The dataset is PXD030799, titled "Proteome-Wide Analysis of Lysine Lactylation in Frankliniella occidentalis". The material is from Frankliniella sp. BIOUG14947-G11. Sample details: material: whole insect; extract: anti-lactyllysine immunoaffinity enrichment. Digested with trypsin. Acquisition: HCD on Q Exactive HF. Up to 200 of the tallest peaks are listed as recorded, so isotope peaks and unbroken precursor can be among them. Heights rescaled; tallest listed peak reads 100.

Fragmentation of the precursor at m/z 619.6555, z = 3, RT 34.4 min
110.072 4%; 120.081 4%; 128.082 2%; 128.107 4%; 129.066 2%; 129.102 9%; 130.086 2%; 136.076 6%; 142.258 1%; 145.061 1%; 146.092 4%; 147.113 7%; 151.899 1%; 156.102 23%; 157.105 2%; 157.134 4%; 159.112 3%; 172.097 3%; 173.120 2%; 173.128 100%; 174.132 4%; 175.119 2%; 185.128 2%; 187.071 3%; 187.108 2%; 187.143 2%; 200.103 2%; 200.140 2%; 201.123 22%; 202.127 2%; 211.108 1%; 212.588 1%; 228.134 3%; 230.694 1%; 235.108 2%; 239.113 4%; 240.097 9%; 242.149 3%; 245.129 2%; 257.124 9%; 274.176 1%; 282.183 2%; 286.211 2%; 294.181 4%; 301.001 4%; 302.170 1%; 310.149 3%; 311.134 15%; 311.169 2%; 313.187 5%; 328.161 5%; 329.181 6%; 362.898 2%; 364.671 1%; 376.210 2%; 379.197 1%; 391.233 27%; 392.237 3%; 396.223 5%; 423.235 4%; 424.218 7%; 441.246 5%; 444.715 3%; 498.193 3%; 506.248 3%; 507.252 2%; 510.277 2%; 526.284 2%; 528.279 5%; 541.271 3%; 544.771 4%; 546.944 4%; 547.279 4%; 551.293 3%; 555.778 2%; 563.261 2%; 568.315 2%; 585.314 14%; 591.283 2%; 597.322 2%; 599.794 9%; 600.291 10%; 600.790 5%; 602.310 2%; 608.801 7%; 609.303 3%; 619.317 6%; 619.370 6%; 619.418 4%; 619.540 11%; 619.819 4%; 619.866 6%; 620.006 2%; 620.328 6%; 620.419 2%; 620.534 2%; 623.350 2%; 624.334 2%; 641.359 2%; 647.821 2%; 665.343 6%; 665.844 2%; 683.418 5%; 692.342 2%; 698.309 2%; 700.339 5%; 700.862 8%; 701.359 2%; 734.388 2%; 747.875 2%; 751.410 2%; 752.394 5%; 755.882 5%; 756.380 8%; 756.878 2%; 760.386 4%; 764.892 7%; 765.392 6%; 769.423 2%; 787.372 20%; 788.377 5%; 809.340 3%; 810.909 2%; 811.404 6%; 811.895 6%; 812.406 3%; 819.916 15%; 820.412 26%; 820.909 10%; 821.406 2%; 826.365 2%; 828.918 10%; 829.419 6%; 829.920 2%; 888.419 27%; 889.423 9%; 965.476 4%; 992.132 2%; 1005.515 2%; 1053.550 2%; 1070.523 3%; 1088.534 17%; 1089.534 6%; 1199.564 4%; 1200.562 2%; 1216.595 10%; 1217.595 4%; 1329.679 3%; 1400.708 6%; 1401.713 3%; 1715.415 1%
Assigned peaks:
y1 +K: 147.113
y2 +F: 294.181
y3 +P: 391.233
y5 +GH: 585.314
y6 +D: 700.339
y7 +S: 787.372
y8 +T: 888.419
y8++: 444.715
y9 +K[+72.0211]: 1088.534
y9++: 544.771
y10 +Q: 1216.595
y10++: 608.801
y12 +AI: 1400.708
y12++: 700.862
y13++ +Q: 764.892
y14++ +Q: 828.918
b2 +TV: 201.123
b3 +Q: 329.181
b5 +QA: 528.279
b6 +I: 641.359
b7 +Q: 769.423
y1-H2O: 129.102
y1-NH3: 130.086
y9-H2O: 1070.523
y10-NH3: 1199.564
y10-H2O++: 599.794
y10-NH3++: 600.291
y12-NH3++: 692.342
y13-H2O++: 755.882
y13-NH3++: 756.380
y14-H2O++: 819.916
y14-NH3++: 820.412
b3-H2O: 311.169
b6-H2O: 623.350
b6-NH3: 624.334
b7-H2O: 751.410
b7-NH3: 752.394
b9-NH3: 1053.550
a2: 173.128
int(AI-CO): 157.134
int(AI): 185.128
int(QA): 200.103
int(VQ-CO): 200.140
int(VQ): 228.134
int(IQ): 242.149
int(PF): 245.129
int(QQ): 257.124
int(K[+72.0211]T-CO): 274.176
int(K[+72.0211]T): 302.170
int(QAI): 313.187
int(QQA): 328.161
int(QQAI): 441.246
imm. H: 110.072
imm. F: 120.081
a2 isotope: 174.132
b2 isotope: 202.127
y3 isotope: 392.237
y10-NH3++ isotope: 600.790
y10++ isotope: 609.303
y12++ isotope: 701.359
y13-NH3++ isotope: 756.878
y13++ isotope: 765.392
y7 isotope: 788.377
y14-NH3++ isotope: 820.909
y14-NH3++ 2nd isotope: 821.406
y14++ isotope: 829.419
y14++ 2nd isotope: 829.920
y8 isotope: 889.423
y9 isotope: 1089.534
y10-NH3 isotope: 1200.562
y10 isotope: 1217.595
y12 isotope: 1401.713
Sequence: TVQQAIQK[+72.0211]TSDGHPFK - 0.90
Modified residues: lactylation on K8
Elemental formula: C81H129N23O27
Precursor error: +1.0 ppm
Intensity explained: 67%
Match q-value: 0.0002